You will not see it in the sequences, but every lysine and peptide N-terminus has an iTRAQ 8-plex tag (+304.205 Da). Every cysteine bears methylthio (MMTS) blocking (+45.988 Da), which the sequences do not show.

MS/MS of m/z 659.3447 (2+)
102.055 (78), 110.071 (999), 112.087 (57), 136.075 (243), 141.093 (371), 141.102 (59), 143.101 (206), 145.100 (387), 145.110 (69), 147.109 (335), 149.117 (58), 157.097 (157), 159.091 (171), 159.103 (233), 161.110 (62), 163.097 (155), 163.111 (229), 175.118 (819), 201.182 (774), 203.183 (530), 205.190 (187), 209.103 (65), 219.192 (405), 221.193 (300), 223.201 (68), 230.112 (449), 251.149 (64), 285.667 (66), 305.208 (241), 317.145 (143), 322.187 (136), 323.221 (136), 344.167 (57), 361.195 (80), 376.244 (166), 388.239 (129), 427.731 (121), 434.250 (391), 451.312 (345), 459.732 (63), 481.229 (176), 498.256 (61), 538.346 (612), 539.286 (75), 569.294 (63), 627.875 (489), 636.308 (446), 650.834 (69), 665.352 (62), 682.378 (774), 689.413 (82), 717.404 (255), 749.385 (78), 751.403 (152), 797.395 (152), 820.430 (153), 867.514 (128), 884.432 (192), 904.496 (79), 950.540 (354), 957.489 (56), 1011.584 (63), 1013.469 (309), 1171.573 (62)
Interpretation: ESN[Deamidated]LAHWR
Estimated confidence: very strong
Modified residues: deamidation on N3
Molecular formula: C51[13C]7H88N17[15N]O17
Monoisotopic mass: 1316.6780 Da
Mass error: -2.4 ppm
Share of listed intensity explained: 37%
Precursor neutral mass: 1316.675 Da
Residues the ladder does not order: none
Ion assignments: imm(E) = 102.055, imm(H) = 110.071, imm(R-NH3) = 112.087, imm(W) = 159.091, y1 = 175.118, tag ion = 305.208, int. LAH = 322.187, y2-NH3 = 344.167, y2 = 361.195, b1 = 434.250, y3-NH3 = 481.229, y3 = 498.256, y4 = 569.294, b3 = 636.308, prec-NH3++ = 650.834, y5-NH3 = 665.352, y5 = 682.378, b4 = 749.385, y6 = 797.395, b5 = 820.430, y7 = 884.432, b6 = 957.489

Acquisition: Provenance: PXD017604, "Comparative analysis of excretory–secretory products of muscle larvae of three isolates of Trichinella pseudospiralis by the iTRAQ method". The sample analysed here came from Trichinella pseudospiralis. Sample conditions: material: excretory-secretory products of muscle larvae; time: muscle larva stage; isolates mixed: USA, Australia, Russia (2 channels each). Proteins were proteolysed with trypsin. For these measurements the instrument was Q Exactive.